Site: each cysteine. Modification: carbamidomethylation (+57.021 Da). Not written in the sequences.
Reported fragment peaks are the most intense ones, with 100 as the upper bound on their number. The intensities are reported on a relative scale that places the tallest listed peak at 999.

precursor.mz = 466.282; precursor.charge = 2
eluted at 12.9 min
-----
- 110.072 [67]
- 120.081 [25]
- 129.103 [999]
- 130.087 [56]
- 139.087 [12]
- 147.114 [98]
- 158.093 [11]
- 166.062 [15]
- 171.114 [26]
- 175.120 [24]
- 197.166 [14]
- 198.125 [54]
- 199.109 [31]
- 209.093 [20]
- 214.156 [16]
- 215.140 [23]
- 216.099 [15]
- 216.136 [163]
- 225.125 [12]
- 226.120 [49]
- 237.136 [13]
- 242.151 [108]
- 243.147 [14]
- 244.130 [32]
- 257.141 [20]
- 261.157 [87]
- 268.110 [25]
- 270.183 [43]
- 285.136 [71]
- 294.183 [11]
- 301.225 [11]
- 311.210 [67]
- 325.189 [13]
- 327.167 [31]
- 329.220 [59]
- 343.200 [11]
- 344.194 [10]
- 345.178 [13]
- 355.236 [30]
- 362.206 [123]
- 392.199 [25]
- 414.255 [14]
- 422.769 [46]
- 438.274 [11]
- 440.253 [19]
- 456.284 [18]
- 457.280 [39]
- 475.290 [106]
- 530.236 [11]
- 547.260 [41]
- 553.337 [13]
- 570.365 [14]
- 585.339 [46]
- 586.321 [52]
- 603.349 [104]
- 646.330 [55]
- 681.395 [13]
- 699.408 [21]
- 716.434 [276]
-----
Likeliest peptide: SKLQLTNK
Reliability: confident
Share of listed intensity explained: 81%; Protein match: Mannose-binding protein A (Mbl1, P39039); Residues: 108-115; Species: Mus musculus; Observed mass: 930.549 Da
Ion assignments: 129.103 -> y1-H2O, 130.087 -> y1-NH3, 147.114 -> y1, 198.125 -> b2-H2O, 199.109 -> b2-NH3, 214.156 -> int LQ-CO, 215.140 -> int LT, 216.099 -> int TN, 216.136 -> b2, 242.151 -> int LQ, 243.147 -> y2-H2O, 244.130 -> y2-NH3, 261.157 -> y2, 301.225 -> a3, 311.210 -> b3-H2O, 325.189 -> int QLT-H2O, 329.220 -> b3, 343.200 -> int QLT, 344.194 -> y3-H2O, 345.178 -> y3-NH3, 355.236 -> int LQL, 362.206 -> y3, 414.255 -> y7-NH3++, 422.769 -> y7++, 440.253 -> b4-NH3, 456.284 -> int LQLT, 457.280 -> b4, 475.290 -> y4, 553.337 -> b5-NH3, 570.365 -> b5, 585.339 -> y5-H2O, 586.321 -> y5-NH3, 603.349 -> y5, 699.408 -> y6-NH3, 716.434 -> y6

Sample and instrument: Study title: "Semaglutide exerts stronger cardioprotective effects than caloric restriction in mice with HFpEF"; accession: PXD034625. Species: Mus musculus. Conditions of this sample: material: blood plasma. Protease: trypsin. Fragmentation was carried out by HCD.